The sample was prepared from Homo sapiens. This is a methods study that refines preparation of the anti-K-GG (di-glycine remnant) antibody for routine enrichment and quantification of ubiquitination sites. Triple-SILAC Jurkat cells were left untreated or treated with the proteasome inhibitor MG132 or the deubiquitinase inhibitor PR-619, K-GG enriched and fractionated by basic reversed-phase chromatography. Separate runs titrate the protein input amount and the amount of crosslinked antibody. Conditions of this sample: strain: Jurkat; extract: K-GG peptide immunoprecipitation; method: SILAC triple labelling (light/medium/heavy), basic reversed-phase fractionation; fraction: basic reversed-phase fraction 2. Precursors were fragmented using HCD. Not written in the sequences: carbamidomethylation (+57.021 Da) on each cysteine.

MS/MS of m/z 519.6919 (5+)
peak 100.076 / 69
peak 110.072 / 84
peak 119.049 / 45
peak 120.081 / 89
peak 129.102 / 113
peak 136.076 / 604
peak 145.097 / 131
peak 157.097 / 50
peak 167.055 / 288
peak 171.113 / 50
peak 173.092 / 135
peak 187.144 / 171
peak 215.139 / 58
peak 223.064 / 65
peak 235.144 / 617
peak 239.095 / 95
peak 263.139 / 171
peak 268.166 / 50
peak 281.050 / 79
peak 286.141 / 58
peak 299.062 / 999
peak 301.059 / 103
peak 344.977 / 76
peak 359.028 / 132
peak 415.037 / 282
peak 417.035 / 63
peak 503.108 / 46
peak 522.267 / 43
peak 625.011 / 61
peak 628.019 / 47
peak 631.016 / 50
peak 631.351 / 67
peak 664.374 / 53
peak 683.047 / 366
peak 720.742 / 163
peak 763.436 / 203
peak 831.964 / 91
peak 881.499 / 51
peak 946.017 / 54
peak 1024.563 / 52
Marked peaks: 881.499 -> y15^2, 946.017 -> y16^2, 631.016 -> y16^3, 683.047 -> y18^3, 720.742 -> y19^3, 263.139 -> b2, 631.351 -> b12-H2O^2, 235.144 -> a2, 129.102 -> GV-CO internal, 145.097 -> AT-CO internal, 157.097 -> GV internal, 171.113 -> VA internal, 173.092 -> AT internal, 187.144 -> TL-CO internal, 215.139 -> TL internal, 268.166 -> GPI internal, 286.141 -> GVE internal, 110.072 -> imm. H, 120.081 -> imm. F, 136.076 -> imm. Y
Possible sequences:
  YVATLGVEVHPLVFHTNRGPIKF: highly likely
Modified residues: none
Species: Homo sapiens
Order taken from the database: Y1-V2, A3-T4, G6-V7, V9-F23